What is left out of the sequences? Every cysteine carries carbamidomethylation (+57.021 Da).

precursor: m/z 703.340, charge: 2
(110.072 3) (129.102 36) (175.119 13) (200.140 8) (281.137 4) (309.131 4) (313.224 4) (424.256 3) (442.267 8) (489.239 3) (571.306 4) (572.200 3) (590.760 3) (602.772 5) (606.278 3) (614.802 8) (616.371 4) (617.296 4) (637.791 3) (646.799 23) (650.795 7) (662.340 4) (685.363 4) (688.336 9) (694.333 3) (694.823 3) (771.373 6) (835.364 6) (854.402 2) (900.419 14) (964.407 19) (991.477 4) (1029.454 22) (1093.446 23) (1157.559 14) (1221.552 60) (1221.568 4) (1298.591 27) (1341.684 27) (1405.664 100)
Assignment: IAKEEM[+15.9949]AQENAR
Reliability: 0.99
Chemical formula: C56H96N18O22S
Calculated mass: 1404.6667 Da
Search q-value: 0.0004
Observed mass: 1404.665 Da
Order not fixed by the main ion series: E9-A11
Identified fragments:
(110.072 3)(none) (129.102 36)(none) (175.119 13)(y1) (200.140 8)(int(AK)) (281.137 4)(none) (309.131 4)(none) (313.224 4)(b3) (424.256 3)(b4-H2O) (442.267 8)(b4) (489.239 3)(y4) (571.306 4)(b5) (572.200 3)(none) (590.760 3)(none) (602.772 5)(y10-NH3^2+) (606.278 3)(none) (614.802 8)(y11-CH4SO^2+) (616.371 4)(none) (617.296 4)(y5) (637.791 3)(y11-H2O^2+) (646.799 23)(y11^2+) (650.795 7)(none) (662.340 4)(none) (685.363 4)(none) (688.336 9)(y6) (694.333 3)(parent-H2O^2+) (694.823 3)(parent-NH3^2+) (771.373 6)(b7-H2O) (835.364 6)(y7) (854.402 2)(none) (900.419 14)(b8-NH3) (964.407 19)(y8) (991.477 4)(none) (1029.454 22)(b9-NH3) (1093.446 23)(y9) (1157.559 14)(none) (1221.552 60)(y10) (1221.568 4)(none) (1298.591 27)(none) (1341.684 27)(none) (1405.664 100)(parent)

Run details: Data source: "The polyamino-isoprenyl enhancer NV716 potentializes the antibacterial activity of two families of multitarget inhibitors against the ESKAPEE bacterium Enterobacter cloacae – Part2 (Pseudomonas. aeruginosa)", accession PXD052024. Sample from Pseudomonas aeruginosa BWHPSA046. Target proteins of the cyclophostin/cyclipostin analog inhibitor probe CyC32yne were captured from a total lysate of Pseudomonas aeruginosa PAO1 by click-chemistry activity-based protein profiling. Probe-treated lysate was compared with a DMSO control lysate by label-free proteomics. Conditions of this sample: strain: PAO1; material: total cell lysate; extract: streptavidin enrichment of desthiobiotin-clicked proteins. Digestion enzyme: trypsin. The instrument was Q Exactive Plus. Multiply charged fragments may be listed at their singly charged m/z, since the data were charge-deconvoluted.